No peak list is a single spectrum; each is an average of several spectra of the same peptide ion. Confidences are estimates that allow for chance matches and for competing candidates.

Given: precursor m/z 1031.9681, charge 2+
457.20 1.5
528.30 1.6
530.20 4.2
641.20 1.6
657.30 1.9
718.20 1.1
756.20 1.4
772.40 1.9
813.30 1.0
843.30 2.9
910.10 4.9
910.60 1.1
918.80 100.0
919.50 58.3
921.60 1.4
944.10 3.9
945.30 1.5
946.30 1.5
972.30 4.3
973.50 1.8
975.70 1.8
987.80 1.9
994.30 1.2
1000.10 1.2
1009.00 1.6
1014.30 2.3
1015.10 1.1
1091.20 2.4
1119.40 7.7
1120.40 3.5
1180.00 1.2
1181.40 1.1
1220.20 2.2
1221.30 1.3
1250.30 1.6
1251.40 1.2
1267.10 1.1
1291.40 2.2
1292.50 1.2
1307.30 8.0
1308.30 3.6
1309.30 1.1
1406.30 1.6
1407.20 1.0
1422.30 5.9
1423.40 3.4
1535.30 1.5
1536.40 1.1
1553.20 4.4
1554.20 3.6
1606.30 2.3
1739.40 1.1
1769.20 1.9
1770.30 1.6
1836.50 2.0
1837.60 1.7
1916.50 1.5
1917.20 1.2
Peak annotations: 843.30 [y7]; 918.80 [y15++]; 944.10 [b8]; 972.30 [y8]; 1091.20 [b9]; 1119.40 [y9]; 1120.40 [y9 isotope]; 1220.20 [b10]; 1221.30 [b10 isotope]; 1291.40 [b11]; 1292.50 [b11 isotope]; 1307.30 [y11]; 1308.30 [y11 isotope]; 1422.30 [y12]; 1423.40 [y12 isotope]; 1553.20 [y13]; 1554.20 [y13 isotope]; 1606.30 [b14]
First choice: LLPWMDGMFEADEAYFK
Assignment confidence: firm, 99%
Other candidates: none
Mods: none
Explained intensity: 57%
Backbone bonds with an ion: 9 of 16
Taxon: Schizosaccharomyces pombe
Order taken from the database: P3-W4, G7-M8, D12-A14, Y15-K17

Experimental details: Material from Schizosaccharomyces pombe was analysed. The experiment used CID for fragmentation. Fragment masses are of low resolution, good to about 0.5 m/z.